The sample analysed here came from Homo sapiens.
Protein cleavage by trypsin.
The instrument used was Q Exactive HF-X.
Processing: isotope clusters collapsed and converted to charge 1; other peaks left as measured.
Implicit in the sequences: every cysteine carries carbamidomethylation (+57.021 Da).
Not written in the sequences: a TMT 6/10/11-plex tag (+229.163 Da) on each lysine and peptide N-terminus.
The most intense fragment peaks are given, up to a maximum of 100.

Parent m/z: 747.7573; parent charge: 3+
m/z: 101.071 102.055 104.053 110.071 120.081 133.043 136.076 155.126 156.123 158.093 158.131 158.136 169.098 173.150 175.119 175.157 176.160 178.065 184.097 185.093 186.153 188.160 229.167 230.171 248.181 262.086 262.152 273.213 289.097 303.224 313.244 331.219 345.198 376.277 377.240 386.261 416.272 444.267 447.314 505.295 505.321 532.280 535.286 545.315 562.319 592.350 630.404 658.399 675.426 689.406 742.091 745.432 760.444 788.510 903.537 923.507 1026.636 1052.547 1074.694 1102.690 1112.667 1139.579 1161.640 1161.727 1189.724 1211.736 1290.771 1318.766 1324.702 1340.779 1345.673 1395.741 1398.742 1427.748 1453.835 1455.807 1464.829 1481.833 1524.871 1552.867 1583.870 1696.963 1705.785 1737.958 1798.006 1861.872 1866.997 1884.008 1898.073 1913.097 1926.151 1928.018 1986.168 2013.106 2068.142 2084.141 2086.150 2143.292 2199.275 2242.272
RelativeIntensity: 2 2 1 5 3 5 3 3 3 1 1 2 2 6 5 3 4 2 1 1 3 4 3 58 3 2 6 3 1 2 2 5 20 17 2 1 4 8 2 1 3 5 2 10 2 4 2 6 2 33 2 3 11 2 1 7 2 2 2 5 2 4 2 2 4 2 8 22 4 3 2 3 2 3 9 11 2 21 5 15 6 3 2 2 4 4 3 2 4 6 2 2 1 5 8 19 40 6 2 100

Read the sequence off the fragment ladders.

The precursor, m/z 747.7573 with charge state 3+, has neutral mass 2240.250 Da.

y ions read from the C-terminal end; the starting point is water plus a proton (19.018):
y1 376.277: +357.259 = K(+229.16)
y2 505.321: +129.044 = E
y3 592.350: +87.029 = S
y4 689.406: +97.056 = P
y5 760.444: +71.038 = A
y6 923.507: +163.063 = Y
y7 1052.547: +129.040 = E
y8 1139.579: +87.032 = S
y10 1583.870: +444.291 = a gap that fits K(+229.16) + S (order open)
y11 1696.963: +113.093 = L/I
y12 1798.006: +101.043 = T
Remainder from the last y ion to MH+: 443.25 = a gap that fits D + V, after taking off the terminal +229.16 (order open)

b ions, from the N-terminus, starting at a proton (1.007):
b1 345.198: +344.191 = D with the terminal +229.16
b2 444.267: +99.069 = V
b3 545.315: +101.048 = T
b4 658.399: +113.084 = L/I
b5 745.432: +87.033 = S
b6 1102.690: +357.258 = K(+229.16)
b7 1189.724: +87.034 = S
b8 1318.766: +129.042 = E
b9 1481.833: +163.067 = Y
b10 1552.867: +71.034 = A

Assigned peptide DVTISKSEYAPSEK, theoretical mass 2240.251 Da. The mass differences alone cannot distinguish L from I.

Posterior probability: 99%
Peak assignments:
imm(E): 102.055
imm(Y): 136.076
tag ion: 230.171
b1: 345.198
y1: 376.277
a2: 416.272
b2: 444.267
y2: 505.321
b3: 545.315
y3: 592.350
a4: 630.404
b4: 658.399
y4: 689.406
prec-NH3³⁺: 742.091
b5: 745.432
y5: 760.444
y6: 923.507
y7: 1052.547
a6: 1074.694
b6: 1102.690
y8: 1139.579
a7: 1161.727
b7: 1189.724
a8: 1290.771
b8: 1318.766
a9: 1453.835
b9: 1481.833
a10: 1524.871
b10: 1552.867
y10: 1583.870
y11: 1696.963
y12: 1798.006